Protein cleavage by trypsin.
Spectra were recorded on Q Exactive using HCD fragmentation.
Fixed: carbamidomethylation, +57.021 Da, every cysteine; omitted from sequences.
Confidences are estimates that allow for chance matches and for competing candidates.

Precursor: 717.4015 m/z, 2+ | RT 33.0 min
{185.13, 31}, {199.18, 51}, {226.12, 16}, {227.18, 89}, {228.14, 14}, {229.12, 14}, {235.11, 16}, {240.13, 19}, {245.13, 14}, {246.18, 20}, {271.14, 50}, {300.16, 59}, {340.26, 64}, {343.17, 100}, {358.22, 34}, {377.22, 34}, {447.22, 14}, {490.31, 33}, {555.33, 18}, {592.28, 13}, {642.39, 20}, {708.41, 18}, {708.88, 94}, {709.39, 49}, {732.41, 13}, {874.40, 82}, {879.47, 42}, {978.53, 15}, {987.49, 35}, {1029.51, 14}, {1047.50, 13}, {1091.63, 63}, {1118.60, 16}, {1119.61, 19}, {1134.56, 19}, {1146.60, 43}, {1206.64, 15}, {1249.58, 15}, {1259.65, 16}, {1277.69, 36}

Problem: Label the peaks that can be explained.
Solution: 732.41 y_7, 879.47 y_8 +F, 978.53 y_9 +V, 1091.63 y_10 +L, 1206.64 y_11 +D, 1277.69 y_12 +A, 343.17 b_3 +RAD, 555.33 b_5 +LV, 1146.60 b_11, 1259.65 b_12 +L, 1029.51 b_10-H2O, 1118.60 a_11, 708.88 precursor-NH3++, 300.16 int ADL, 1119.61 a_11 iso1

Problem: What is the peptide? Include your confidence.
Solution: RADLVFGSNSVLR
Assignment confidence: 0.99

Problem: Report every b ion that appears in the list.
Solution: b3, b5, b11 and b12.

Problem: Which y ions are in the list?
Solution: y7, y8, y9, y10, y11 and y12.

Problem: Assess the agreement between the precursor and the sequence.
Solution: The calculated m/z equals 717.3966; accordingly, the error equals +6.8 ppm.

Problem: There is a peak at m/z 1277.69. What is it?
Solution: The ion at m/z 1277.69 is y_12, corresponding to the last 12 residues (ADLVFGSNSVLR), charge 1+.